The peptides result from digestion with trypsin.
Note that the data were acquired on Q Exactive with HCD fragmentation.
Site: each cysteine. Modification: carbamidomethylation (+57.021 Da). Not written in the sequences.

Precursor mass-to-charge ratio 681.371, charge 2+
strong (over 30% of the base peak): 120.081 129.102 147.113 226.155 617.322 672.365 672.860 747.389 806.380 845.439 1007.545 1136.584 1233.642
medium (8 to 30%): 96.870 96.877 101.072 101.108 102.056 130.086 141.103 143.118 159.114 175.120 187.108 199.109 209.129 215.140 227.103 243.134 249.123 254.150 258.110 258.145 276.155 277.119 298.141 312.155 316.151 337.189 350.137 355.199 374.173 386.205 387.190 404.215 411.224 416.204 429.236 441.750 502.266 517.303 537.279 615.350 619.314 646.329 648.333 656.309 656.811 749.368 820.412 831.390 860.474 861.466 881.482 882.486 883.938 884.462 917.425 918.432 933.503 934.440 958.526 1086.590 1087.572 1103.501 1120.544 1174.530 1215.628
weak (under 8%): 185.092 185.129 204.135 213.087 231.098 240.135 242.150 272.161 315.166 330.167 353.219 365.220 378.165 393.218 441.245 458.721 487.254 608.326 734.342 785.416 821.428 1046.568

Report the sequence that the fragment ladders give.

The precursor ion at m/z 681.371 carries charge 2+, so its neutral mass is 1360.727 Da.

y series, C-terminal end first, starting from the mass of water plus a proton (19.018):
y1 147.113: +128.095 = K
y2 276.155: +129.042 = E
y3 404.215: +128.060 = Q
y4 517.303: +113.088 = L/I
y6 747.389: +230.086 = a gap consistent with E + T
y7 860.474: +113.085 = L/I
y8 1007.545: +147.071 = F
y9 1136.584: +129.039 = E
y10 1233.642: +97.058 = P
Delta (MH+ - last y): 128.09 = K

We read the b series from the N-terminus, starting from a proton (1.007):
b2 226.155: +225.148 = a gap consistent with K + P
b3 355.199: +129.044 = E
b4 502.266: +147.067 = F
b5 615.350: +113.084 = L/I
b7 845.439: +230.089 = a gap consistent with E + T, or M + V
b8 958.526: +113.087 = L/I
b9 1086.590: +128.064 = Q
b10 1215.628: +129.038 = E
What is left from the last b ion to MH+ less water: 128.10 = K

The steps fix KPEFL{230.089}LQEK, where a mass stands for residues that they leave open. I and L are not distinguished.

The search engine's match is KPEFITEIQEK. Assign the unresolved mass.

TE weighs 230.090, for the gap of 230.089.
Peptide mass: 1360.724 Da (calculated).

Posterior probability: 99%
Peak assignments:
101.072 Q immonium
101.108 a1
102.056 E immonium
120.081 F immonium
129.102 y1-18
130.086 y1-17
147.113 y1
199.109 internal PE-28
209.129 b2-17
213.087 internal TE-18
215.140 internal IT
226.155 b2
227.103 internal PE
231.098 internal TE
242.150 internal IQ
243.134 internal EI
249.123 internal EF-28
258.110 internal QE
258.145 y2-18
276.155 y2
277.119 internal EF
315.166 y5-17^2
337.189 b3-18
355.199 b3
374.173 internal PEF
386.205 y3-18
387.190 y3-17
404.215 y3
487.254 internal PEFI
502.266 b4
517.303 y4
615.350 b5
617.322 y10^2
672.365 precursor-18^2
672.860 precursor-17^2
747.389 y6
845.439 b7
860.474 y7
958.526 b8
1007.545 y8
1086.590 b9
1136.584 y9
1215.628 b10
1233.642 y10